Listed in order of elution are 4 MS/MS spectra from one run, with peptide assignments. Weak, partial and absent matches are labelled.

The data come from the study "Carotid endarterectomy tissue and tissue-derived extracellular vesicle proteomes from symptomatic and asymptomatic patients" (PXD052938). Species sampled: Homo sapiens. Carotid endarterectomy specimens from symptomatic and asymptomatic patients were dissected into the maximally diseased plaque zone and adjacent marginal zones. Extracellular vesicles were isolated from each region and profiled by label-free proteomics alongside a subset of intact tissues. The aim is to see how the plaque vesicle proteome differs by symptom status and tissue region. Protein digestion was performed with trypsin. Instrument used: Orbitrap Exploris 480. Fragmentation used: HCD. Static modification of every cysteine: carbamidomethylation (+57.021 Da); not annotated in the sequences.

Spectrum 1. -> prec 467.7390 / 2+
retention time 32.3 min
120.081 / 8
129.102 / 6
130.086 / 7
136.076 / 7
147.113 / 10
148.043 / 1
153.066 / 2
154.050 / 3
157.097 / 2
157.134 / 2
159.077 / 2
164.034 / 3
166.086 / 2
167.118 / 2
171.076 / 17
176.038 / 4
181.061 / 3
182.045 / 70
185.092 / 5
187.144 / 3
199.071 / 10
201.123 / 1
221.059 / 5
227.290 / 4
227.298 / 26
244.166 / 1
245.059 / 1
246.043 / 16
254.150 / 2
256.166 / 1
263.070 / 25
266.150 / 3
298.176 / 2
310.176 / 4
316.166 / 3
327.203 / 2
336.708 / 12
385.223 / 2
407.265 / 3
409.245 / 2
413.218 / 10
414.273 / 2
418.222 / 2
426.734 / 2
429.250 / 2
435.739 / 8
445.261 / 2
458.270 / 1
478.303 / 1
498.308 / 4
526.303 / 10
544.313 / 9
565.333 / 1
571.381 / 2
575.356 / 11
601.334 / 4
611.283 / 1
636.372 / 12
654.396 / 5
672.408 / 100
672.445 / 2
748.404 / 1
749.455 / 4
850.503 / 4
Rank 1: DM(ox)PPAFIK [99%]
Modified residues: oxidation on M2; Theoretical neutral mass: 933.4630 Da; Precursor error: +0.5 ppm; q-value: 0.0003
Peak identities: 120.08 immonium F, 129.10 y1-H2O, 130.09 y1-NH3, 147.11 y1, 199.07 b2-CH4SO, 245.06 b2-H2O, 263.07 b2, 266.15 internal PPA, 316.17 internal PAF, 336.71 y6^2, 407.27 y3, 413.22 internal PPAF, 429.25 internal PAFI, 435.74 parent-CH4SO^2, 478.30 y4, 526.30 internal PPAFI, 575.36 y5, 611.28 b6-CH4SO, 672.41 y6

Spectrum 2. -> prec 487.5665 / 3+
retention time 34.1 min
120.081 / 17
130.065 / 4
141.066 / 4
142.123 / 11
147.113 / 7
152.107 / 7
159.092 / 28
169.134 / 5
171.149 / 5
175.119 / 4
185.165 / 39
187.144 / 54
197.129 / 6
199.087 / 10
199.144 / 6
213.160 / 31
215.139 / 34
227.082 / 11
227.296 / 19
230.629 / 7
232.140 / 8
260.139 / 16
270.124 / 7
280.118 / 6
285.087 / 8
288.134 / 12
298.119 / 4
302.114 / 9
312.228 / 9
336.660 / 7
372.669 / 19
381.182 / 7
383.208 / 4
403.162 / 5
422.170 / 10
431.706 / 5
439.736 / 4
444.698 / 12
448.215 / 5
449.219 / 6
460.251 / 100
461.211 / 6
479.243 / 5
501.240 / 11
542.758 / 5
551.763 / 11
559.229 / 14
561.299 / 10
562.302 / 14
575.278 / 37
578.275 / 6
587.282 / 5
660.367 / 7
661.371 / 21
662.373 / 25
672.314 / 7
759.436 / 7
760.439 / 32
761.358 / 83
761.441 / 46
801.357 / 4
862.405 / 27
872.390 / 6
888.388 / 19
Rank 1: ALDEDKEAEGDLR [90%]
Modified residues: none; Theoretical neutral mass: 1459.6791 Da; Precursor error: -1.0 ppm; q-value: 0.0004
Peak identities: 175.12 y1, 230.63 y4^2, 336.66 b6^2, 460.25 y4, 672.31 b6, 801.36 b7, 872.39 b8
Probable second peptide in the scan: VIVVITDGR/2 at m/z 486.30, with 213.16 b2, 232.14 y2, 312.23 b3, 448.22 y4, 561.30 y5, 660.37 y6, 759.44 y7

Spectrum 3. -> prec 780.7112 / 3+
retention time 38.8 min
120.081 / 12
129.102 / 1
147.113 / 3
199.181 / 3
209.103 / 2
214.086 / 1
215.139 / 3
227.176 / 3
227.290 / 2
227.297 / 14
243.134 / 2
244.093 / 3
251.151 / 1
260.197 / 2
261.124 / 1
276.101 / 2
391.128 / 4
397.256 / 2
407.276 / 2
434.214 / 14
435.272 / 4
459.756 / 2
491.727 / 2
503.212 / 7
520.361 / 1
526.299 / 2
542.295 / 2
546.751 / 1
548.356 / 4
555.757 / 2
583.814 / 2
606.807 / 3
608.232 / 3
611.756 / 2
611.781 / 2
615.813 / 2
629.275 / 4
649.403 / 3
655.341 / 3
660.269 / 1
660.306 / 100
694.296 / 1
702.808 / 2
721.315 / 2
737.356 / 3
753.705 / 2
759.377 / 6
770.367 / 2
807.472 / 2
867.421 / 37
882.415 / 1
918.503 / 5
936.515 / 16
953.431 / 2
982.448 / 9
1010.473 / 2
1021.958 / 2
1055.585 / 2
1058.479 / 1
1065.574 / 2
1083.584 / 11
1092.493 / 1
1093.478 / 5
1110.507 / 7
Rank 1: ILAHLTGTEFM(ox)QDPDEEHLK [99%]
Modified residues: oxidation on M11; Theoretical neutral mass: 2339.1104 Da; Precursor error: +0.6 ppm; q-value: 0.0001
Peak identities: 120.08 immonium F, 129.10 y1-H2O, 147.11 y1, 199.18 a2, 209.10 internal AH, 215.14 internal LT, 227.18 b2, 244.09 internal QD, 251.15 internal HL, 260.20 y2, 276.10 internal M(ox)Q, 391.13 internal M(ox)QD, 397.26 y3, 407.28 a4, 434.21 y7^2, 435.27 b4, 459.76 b9-H2O^2, 491.73 y8^2, 520.36 a5, 526.30 y4, 542.30 b10^2, 546.75 y9-H2O^2, 548.36 b5, 555.76 y9^2, 606.81 b11-H2O^2, 608.23 internal PDEEH, 615.81 b11^2, 629.28 y10^2, 649.40 b6, 655.34 y5, 694.30 y11-NH3^2, 702.81 y11^2, 721.32 internal PDEEHL, 737.36 b13^2, 759.38 parent-CH4SO^3, 770.37 y6, 807.47 b8, 867.42 y7, 918.50 b9-H2O, 936.52 b9, 953.43 y16^2, 982.45 y8, 1021.96 y17^2, 1055.59 a10, 1065.57 b10-H2O, 1083.58 b10, 1092.49 y9-H2O, 1093.48 y9-NH3, 1110.51 y9

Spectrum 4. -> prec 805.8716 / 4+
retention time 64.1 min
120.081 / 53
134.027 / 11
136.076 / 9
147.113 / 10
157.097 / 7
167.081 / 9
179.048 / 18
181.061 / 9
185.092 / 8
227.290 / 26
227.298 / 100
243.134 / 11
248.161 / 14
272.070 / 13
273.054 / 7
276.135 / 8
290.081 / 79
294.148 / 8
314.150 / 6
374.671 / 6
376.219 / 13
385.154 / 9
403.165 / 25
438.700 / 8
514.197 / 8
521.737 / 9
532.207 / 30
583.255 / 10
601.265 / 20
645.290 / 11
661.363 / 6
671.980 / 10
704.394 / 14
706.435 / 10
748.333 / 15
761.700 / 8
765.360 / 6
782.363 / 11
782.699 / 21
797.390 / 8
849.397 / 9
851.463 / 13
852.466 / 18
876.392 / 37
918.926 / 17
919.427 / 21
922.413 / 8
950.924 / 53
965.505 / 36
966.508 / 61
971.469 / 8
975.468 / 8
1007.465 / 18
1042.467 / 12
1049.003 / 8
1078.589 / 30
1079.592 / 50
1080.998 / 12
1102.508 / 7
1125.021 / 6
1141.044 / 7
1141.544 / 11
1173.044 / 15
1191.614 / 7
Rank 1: CPETLFQPSFIGM(ox)ESAGIHETTYNSIM(ox)K [65%] / CEPTLFQPSFIGM(ox)ESAGIHETTYNSIM(ox)K [25%]
These differ by one swap of neighbours.
Peak identities (top candidate): 120.08 immonium F, 136.08 immonium Y, 147.11 y1, 294.15 y2, 583.26 b5-H2O, 601.27 b5, 671.98 y18^3, 748.33 b6, 782.36 y21^3, 782.70 y21^3 13C, 876.39 b7, 918.93 y17-CH4SO^2, 919.43 y17-CH4SO^2 13C, 922.41 y16^2, 950.92 y17^2, 975.47 y18-CH4SO^2, 1007.47 y18^2, 1042.47 b9-H2O, 1049.00 y19-CH4SO^2, 1081.00 y19^2, 1102.51 y9, 1141.04 y21-CH4SO^2, 1141.54 y21-CH4SO^2 13C, 1173.04 y21^2
Probable second peptide in the scan: CQLEINFNTLQTK/2 at m/z 804.91, with 248.16 y2, 376.22 y3, 704.39 y6, 851.46 y7, 965.51 y8, 1078.59 y9